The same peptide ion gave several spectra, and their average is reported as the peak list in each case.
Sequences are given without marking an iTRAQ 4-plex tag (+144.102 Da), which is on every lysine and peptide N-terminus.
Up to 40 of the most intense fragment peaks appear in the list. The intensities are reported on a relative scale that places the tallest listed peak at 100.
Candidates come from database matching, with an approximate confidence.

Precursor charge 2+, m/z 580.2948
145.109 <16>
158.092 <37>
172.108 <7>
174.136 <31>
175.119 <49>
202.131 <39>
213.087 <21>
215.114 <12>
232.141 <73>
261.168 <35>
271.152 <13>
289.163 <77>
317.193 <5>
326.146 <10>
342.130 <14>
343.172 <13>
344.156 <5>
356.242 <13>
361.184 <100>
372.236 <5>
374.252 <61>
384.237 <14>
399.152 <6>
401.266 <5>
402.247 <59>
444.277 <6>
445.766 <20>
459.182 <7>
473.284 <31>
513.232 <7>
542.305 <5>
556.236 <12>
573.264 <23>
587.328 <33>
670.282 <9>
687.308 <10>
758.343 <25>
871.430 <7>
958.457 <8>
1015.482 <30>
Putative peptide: GSIANPDEGR [firm]
PTMs: only the fixed ones; Molecular formula: C44[13C]3H78N15[15N]O18; Explained intensity: 88%; Bonds covered: 8 of 9; Source protein: Glucose-6-phosphate isomerase 1, chloroplastic (PGI1, Q8H103); Taxon: Arabidopsis thaliana; Residues the ladder does not order: P6-D7
Labelled peaks: y3 361.184; b2 289.163; y2 232.141; a3 374.252; b3 402.247; y1 175.119; b1 202.131; y1-17 158.092; a2 261.168; b5 587.328; a1 174.136; b4 473.284; y7 758.343; y5 573.264; int PD 213.087; intact tag 145.109; int PDE 342.130; b3-18 384.237; y3-18 343.172; b2-18 271.152; y2-17 215.114; y5-17 556.236; y6 687.308; y6-17 670.282; y9 958.457; y4-17 459.182; y8 871.430; int PDEG 399.152; y6(2+) 344.156

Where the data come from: Derived from Arabidopsis thaliana. How were the ions fragmented? By HCD.